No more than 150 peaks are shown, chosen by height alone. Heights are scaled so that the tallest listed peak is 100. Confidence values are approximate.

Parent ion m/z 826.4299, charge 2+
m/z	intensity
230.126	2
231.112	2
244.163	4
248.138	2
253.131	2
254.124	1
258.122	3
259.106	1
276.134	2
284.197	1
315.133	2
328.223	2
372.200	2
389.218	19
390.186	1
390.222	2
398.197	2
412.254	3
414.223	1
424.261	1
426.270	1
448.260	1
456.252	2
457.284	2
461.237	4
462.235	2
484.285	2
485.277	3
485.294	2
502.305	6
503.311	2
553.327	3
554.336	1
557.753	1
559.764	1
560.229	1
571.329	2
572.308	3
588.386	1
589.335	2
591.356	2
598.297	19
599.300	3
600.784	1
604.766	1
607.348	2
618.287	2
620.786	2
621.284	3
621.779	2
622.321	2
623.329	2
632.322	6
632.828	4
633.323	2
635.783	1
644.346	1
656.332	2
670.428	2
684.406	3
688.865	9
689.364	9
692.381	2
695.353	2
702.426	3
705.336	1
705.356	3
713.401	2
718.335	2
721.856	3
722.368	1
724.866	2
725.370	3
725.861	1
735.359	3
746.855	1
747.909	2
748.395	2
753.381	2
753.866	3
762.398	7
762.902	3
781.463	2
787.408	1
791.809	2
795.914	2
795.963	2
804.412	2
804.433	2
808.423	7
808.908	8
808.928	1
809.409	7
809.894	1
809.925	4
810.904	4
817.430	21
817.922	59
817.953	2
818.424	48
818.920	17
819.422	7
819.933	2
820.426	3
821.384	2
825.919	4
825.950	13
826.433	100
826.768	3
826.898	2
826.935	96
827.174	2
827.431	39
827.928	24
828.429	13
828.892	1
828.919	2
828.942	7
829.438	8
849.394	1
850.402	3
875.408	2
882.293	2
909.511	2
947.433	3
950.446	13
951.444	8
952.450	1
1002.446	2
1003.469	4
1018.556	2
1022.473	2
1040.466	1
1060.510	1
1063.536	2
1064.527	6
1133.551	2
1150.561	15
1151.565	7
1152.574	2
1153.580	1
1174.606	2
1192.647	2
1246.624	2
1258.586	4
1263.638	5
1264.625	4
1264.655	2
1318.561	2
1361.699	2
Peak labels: 461.24 -> y5; 598.30 -> y6 +H; 735.36 -> y7 +H; 849.39 -> y8 +N; 950.45 -> y9 +T; 1063.54 -> y10 +L; 1150.56 -> y11 +S; 1263.64 -> y12 +I; 632.32 -> y12^2; 688.87 -> y13^2 +L; 762.40 -> y14^2 +F; 276.13 -> b2 +QF; 389.22 -> b3 +L; 502.31 -> b4 +I; 589.34 -> b5 +S; 702.43 -> b6 +L; 724.87 -> b13^2; 753.38 -> b14^2 +G; 718.34 -> y7-NH3; 1133.55 -> y11-NH3; 1246.62 -> y12-NH3; 623.33 -> y12-H2O^2; 258.12 -> b2-H2O; 259.11 -> b2-NH3; 484.29 -> b4-H2O; 485.28 -> b4-NH3; 571.33 -> b5-H2O; 572.31 -> b5-NH3; 684.41 -> b6-H2O; 1174.61 -> b10-NH3; 248.14 -> a2; 817.43 -> prec-H2O^2; 817.92 -> prec-NH3^2; 826.43 -> prec^2; 390.22 -> b3+i; 462.24 -> y5+i; 503.31 -> b4+i; 599.30 -> y6+i; 632.83 -> y12^2+i; 689.36 -> y13^2+i; 762.90 -> y14^2+i; 818.42 -> prec-NH3^2+i; 818.92 -> prec-NH3^2+2i; 819.42 -> prec-NH3^2+3i; 826.94 -> prec^2+i; 827.43 -> prec^2+2i; 827.93 -> prec^2+3i; 951.44 -> y9+i; 952.45 -> y9+2i; 1151.57 -> y11+i; 1152.57 -> y11+2i; 1153.58 -> y11+3i
Proposed peptide: QFLISLTNHHGAEGK [0.50]; else QFLLSLTNHHGAEGK [0.50]

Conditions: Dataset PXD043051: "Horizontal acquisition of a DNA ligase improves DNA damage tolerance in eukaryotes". Species of origin: Adineta vaga. Sample conditions: material: whole animal soluble protein extract. The protease used was trypsin. Acquisition was done on timsTOF Pro.